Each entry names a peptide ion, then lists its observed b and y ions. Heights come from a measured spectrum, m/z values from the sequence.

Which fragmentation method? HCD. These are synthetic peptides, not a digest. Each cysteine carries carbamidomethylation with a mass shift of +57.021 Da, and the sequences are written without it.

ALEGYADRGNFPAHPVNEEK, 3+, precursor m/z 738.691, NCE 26
mz 147.113 abund 10 y1, mz 185.128 abund 31 b2, mz 276.155 abund 25 y2, mz 314.171 abund 5 b3, mz 358.185 abund 3 y6^2, mz 371.193 abund 3 b4
mz 426.714 abund 12 y7^2, mz 510.759 abund 27 y9^2, mz 524.246 abund 4 b10^2, mz 584.293 abund 9 y10^2, mz 597.781 abund 13 b11^2, mz 715.362 abund 100 y6
mz 747.876 abund 15 y13^2, mz 750.355 abund 51 b14^2, mz 805.390 abund 4 y14^2, mz 840.908 abund 22 y15^2, mz 848.416 abund 4 b16^2, mz 852.421 abund 10 y7
mz 922.440 abund 11 y16^2, mz 950.950 abund 70 y17^2, mz 969.958 abund 48 b18^2, mz 1015.472 abund 84 y18^2, mz 1020.511 abund 20 y9, mz 1034.480 abund 22 b19^2
mz 1047.485 abund 5 b10, mz 1194.554 abund 15 b11, mz 1362.644 abund 21 b13

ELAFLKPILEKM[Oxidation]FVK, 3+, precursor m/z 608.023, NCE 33
mz 147.113 abund 67 y1, mz 197.128 abund 76 y3^2, mz 243.134 abund 91 b2, mz 246.181 abund 19 y2, mz 314.171 abund 24 b3, mz 393.250 abund 14 y3
mz 455.757 abund 25 y7^2, mz 540.285 abund 28 y4, mz 560.825 abund 82 y9^2, mz 624.873 abund 73 y10^2, mz 668.380 abund 33 y5, mz 681.415 abund 29 y11^2
mz 754.949 abund 62 y12^2, mz 790.468 abund 98 y13^2, mz 797.423 abund 39 y6, mz 910.507 abund 49 y7, mz 912.555 abund 16 b8, mz 1120.643 abund 100 y9

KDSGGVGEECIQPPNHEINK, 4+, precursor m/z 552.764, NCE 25
mz 131.081 abund 1 y2^2, mz 147.113 abund 5 y1, mz 244.129 abund 7 b2, mz 261.156 abund 4 y2, mz 272.640 abund 2 b6^2, mz 301.151 abund 12 b7^2
mz 316.835 abund 1 y8^3, mz 331.161 abund 1 b3, mz 365.672 abund 6 b8^2, mz 374.240 abund 1 y3, mz 388.183 abund 3 b4, mz 397.216 abund 2 y10^3
mz 426.222 abund 3 y7^2, mz 430.193 abund 9 b9^2, mz 445.204 abund 29 b5, mz 450.559 abund 17 y11^3, mz 474.749 abund 96 y8^2, mz 493.573 abund 10 y12^3
mz 510.209 abund 7 b10^2, mz 536.588 abund 3 y13^3, mz 538.778 abund 20 y9^2, mz 544.273 abund 100 b6, mz 555.595 abund 7 y14^3, mz 595.320 abund 29 y10^2
mz 601.294 abund 35 b7, mz 675.335 abund 72 y11^2, mz 730.337 abund 35 b8, mz 739.856 abund 45 y12^2, mz 804.378 abund 6 y13^2, mz 832.888 abund 9 y14^2
mz 851.437 abund 4 y7, mz 859.379 abund 10 b9, mz 948.490 abund 36 y8, mz 1019.410 abund 6 b10, mz 1076.548 abund 2 y9

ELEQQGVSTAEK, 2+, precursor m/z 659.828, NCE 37
mz 147.113 abund 39 y1, mz 243.134 abund 41 b2, mz 276.155 abund 35 y2, mz 347.193 abund 49 y3, mz 372.177 abund 9 b3, mz 448.240 abund 32 y4
mz 500.235 abund 5 b4, mz 535.272 abund 100 y5, mz 628.294 abund 6 b5, mz 634.341 abund 14 y6, mz 691.362 abund 76 y7, mz 784.384 abund 5 b7
mz 819.421 abund 16 y8, mz 947.479 abund 7 y9, mz 1076.522 abund 9 y10

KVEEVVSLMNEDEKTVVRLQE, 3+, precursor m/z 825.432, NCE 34
mz 148.060 abund 10 y1, mz 228.171 abund 13 b2, mz 276.119 abund 6 y2, mz 357.213 abund 9 b3, mz 486.256 abund 10 b4, mz 486.795 abund 5 y8^2
mz 545.304 abund 26 y4, mz 585.324 abund 15 b5, mz 608.830 abund 7 y10^2, mz 644.373 abund 35 y5, mz 673.352 abund 7 y11^2, mz 684.393 abund 14 b6
mz 730.373 abund 12 y12^2, mz 743.441 abund 42 y6, mz 771.425 abund 15 b7, mz 795.893 abund 17 y13^2, mz 844.489 abund 100 y7, mz 852.435 abund 6 y14^2
mz 884.509 abund 16 b8, mz 895.951 abund 25 y15^2, mz 945.485 abund 21 y16^2, mz 972.584 abund 32 y8, mz 995.020 abund 6 y17^2, mz 1015.549 abund 8 b9
mz 1101.626 abund 24 y9, mz 1124.062 abund 8 y19^2, mz 1216.653 abund 24 y10, mz 1345.696 abund 10 y11, mz 1459.739 abund 13 y12

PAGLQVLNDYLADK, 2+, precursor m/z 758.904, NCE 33
mz 147.113 abund 39 y1, mz 169.097 abund 54 b2, mz 226.119 abund 100 b3, mz 262.140 abund 30 y2, mz 333.177 abund 51 y3, mz 339.203 abund 46 b4
mz 446.261 abund 25 y4, mz 467.261 abund 46 b5, mz 566.330 abund 30 b6, mz 609.324 abund 33 y5, mz 679.414 abund 10 b7, mz 724.351 abund 19 y6
mz 838.394 abund 39 y7, mz 908.484 abund 18 b9, mz 951.478 abund 61 y8, mz 1050.547 abund 54 y9, mz 1071.547 abund 7 b10, mz 1178.605 abund 37 y10
mz 1348.711 abund 33 y12, mz 1419.748 abund 12 y13

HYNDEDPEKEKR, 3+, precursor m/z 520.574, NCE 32
mz 175.119 abund 10 y1, mz 301.130 abund 14 b2, mz 303.214 abund 11 y2, mz 393.727 abund 100 y6^2, mz 432.257 abund 9 y3, mz 515.762 abund 8 y8^2
mz 530.199 abund 11 b4, mz 560.352 abund 14 y4, mz 630.297 abund 15 y10^2, mz 711.828 abund 25 y11^2, mz 774.269 abund 45 b6, mz 786.447 abund 8 y6
mz 1000.364 abund 7 b8

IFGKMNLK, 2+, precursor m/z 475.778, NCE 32
mz 147.113 abund 91 y1, mz 253.144 abund 13 y4^2, mz 260.197 abund 9 y2, mz 261.160 abund 10 b2, mz 289.162 abund 2 b5^2, mz 317.191 abund 4 y5^2
mz 345.702 abund 10 y6^2, mz 374.240 abund 12 y3, mz 419.236 abund 67 y7^2, mz 505.280 abund 20 y4, mz 633.375 abund 11 y5, mz 690.397 abund 100 y6
mz 837.465 abund 57 y7

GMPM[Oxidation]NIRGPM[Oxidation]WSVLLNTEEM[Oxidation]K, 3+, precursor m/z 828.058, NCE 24
mz 147.113 abund 22 y1, mz 189.069 abund 18 b2, mz 294.148 abund 21 y2, mz 423.191 abund 14 y3, mz 497.250 abund 16 y8^2, mz 653.281 abund 24 y5
mz 745.341 abund 25 b13^2, mz 767.324 abund 94 y6, mz 805.384 abund 14 y13^2, mz 816.385 abund 40 b7, mz 833.894 abund 14 y14^2, mz 880.408 abund 72 y7
mz 911.945 abund 28 y15^2, mz 993.492 abund 100 y8, mz 1025.508 abund 42 y17^2, mz 1092.561 abund 34 y9, mz 1099.026 abund 13 y18^2, mz 1147.552 abund 92 y19^2
mz 1179.593 abund 11 y10, mz 1365.672 abund 17 y11

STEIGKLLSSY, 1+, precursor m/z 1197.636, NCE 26
mz 189.087 abund 1 b2, mz 318.130 abund 19 b3, mz 431.214 abund 17 b4, mz 488.235 abund 16 b5, mz 616.330 abund 24 b6, mz 710.408 abund 13 y6
mz 729.414 abund 87 b7, mz 767.430 abund 33 y7, mz 842.498 abund 100 b8, mz 880.514 abund 15 y8, mz 929.530 abund 48 b9, mz 1009.556 abund 4 y9
mz 1016.562 abund 36 b10

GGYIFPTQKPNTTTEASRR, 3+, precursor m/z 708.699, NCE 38
mz 175.119 abund 49 y1, mz 278.114 abund 78 b3, mz 391.198 abund 7 b4, mz 489.289 abund 10 y4, mz 566.789 abund 44 y10^2, mz 630.836 abund 17 y11^2
mz 694.866 abund 14 y12^2, mz 745.390 abund 30 y13^2, mz 793.916 abund 100 y14^2, mz 867.450 abund 48 y15^2, mz 923.992 abund 9 y16^2, mz 1132.571 abund 29 y10

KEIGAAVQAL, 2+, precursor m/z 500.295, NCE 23
mz 132.102 abund 32 y1, mz 203.139 abund 65 y2, mz 258.145 abund 1 b2, mz 331.198 abund 19 y3, mz 335.200 abund 17 b7^2, mz 371.229 abund 9 b3
mz 399.229 abund 49 b8^2, mz 428.250 abund 2 b4, mz 430.266 abund 5 y4, mz 434.748 abund 52 b9^2, mz 499.287 abund 23 b5, mz 501.303 abund 7 y5
mz 570.325 abund 30 b6, mz 629.362 abund 4 y7, mz 669.393 abund 51 b7, mz 742.446 abund 4 y8, mz 797.452 abund 100 b8, mz 868.489 abund 49 b9